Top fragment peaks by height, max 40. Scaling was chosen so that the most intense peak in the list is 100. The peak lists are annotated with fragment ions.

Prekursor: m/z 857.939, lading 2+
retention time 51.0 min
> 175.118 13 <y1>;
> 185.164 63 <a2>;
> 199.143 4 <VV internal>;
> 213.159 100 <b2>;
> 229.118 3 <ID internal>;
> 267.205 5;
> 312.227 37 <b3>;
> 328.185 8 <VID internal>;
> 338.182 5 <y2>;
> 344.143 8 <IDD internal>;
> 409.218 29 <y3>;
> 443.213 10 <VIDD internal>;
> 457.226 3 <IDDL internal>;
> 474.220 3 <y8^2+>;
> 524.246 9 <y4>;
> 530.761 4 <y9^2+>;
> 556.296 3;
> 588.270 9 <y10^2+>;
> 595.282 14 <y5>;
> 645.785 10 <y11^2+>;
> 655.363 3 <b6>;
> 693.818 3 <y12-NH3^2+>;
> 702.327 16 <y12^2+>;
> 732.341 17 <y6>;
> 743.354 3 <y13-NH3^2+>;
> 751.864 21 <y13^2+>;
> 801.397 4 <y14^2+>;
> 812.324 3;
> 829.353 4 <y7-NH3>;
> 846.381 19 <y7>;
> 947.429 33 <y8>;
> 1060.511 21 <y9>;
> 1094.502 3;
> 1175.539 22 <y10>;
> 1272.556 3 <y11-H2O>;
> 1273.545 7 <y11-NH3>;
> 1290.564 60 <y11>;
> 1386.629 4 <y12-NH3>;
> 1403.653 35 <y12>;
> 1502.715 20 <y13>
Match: LVVIDDLTNHADAYR, almost certain, 99%
Molecular formula: C75H119N21O25
Intensity explained: 98%
Bonds covered: 14 of 14
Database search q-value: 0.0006
Stretches of unproven order: none

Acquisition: Digestion: trypsin. MS2 spectra: HCD, acquired on Orbitrap Exploris 480.